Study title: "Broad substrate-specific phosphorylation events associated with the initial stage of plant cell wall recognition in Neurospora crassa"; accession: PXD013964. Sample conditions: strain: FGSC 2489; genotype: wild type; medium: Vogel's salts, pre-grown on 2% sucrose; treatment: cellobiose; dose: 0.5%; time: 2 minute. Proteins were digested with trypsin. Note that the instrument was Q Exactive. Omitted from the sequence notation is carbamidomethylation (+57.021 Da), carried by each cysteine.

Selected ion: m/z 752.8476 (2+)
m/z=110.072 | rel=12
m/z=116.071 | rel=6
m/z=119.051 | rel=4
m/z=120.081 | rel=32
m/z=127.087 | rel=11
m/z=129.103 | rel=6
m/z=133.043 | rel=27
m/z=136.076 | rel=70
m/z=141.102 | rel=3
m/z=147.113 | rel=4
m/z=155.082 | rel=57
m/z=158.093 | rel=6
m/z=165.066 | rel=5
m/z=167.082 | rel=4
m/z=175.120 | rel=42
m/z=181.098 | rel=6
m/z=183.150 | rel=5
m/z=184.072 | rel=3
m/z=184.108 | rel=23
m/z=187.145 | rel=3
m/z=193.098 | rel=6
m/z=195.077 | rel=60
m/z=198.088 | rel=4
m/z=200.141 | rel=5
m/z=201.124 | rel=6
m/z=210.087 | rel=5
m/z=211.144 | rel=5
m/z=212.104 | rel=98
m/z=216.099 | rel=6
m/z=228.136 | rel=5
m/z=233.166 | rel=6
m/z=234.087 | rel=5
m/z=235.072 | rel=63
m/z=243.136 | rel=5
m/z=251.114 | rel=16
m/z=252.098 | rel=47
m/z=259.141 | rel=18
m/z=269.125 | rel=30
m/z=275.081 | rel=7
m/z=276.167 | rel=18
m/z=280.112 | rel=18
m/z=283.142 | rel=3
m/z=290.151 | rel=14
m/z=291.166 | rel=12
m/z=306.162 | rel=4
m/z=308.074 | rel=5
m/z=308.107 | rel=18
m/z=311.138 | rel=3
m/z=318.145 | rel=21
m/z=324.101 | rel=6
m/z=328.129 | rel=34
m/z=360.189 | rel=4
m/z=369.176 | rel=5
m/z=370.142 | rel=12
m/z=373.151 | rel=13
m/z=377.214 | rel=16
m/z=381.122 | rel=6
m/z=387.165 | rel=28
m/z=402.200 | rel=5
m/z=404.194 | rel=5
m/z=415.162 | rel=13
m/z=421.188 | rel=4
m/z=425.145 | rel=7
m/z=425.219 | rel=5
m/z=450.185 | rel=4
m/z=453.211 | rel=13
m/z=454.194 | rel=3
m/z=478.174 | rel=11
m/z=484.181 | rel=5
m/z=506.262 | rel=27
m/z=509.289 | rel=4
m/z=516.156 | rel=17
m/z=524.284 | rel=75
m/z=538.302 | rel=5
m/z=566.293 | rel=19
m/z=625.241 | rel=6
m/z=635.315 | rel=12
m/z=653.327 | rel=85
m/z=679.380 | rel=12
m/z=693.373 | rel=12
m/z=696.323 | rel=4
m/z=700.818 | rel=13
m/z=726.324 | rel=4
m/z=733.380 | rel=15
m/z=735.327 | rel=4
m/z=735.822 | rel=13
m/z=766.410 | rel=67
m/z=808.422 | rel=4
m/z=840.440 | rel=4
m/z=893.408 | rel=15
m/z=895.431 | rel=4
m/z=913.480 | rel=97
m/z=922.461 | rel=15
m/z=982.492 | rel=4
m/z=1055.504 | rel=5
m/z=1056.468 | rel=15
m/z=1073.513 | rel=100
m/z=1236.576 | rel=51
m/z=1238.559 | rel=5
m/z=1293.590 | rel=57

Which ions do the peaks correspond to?
120.081 is Imm-F, 127.087 is internal-PG-CO, 133.043 is Imm-C(cam), 136.076 is Imm-Y, 155.082 is internal-PG, 158.093 is y1-NH3, 175.120 is y1, 184.108 is a2, 195.077 is b2-NH3, 212.104 is b2, 243.136 is internal-IE, 251.114 is b3-H2O, 252.098 is b3-NH3, 259.141 is y2-NH3, 269.125 is b3, 276.167 is y2, 280.112 is internal-CF-CO, 308.107 is internal-CF, 318.145 is internal-PGY, 324.101 is internal-YC, 360.189 is y3-NH3, 377.214 is y3, 381.122 is internal-GYC, 415.162 is b4-NH3, 421.188 is internal-CFI, 478.174 is internal-PGYC, 524.284 is y4, 625.241 is internal-PGYCF, 635.315 is y5-H2O, 653.327 is y5, 766.410 is y6, 913.480 is y7, 1055.504 is y8-H2O, 1073.513 is y8, 1236.576 is y9, 1293.590 is y10

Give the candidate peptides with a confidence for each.
NPGYCFIEFTTR, firm

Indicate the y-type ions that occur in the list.
y1, y2, y3, y4, y5, y6, y7, y8, y9 and y10.

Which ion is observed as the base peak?
m/z 1073.513: y8, the last 8 residues (CFIEFTTR), charge 1+.

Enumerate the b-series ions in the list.
b2 and b3.

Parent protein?
RRM domain-containing protein (NCU00707, Q7SET9), residues 62 to 73.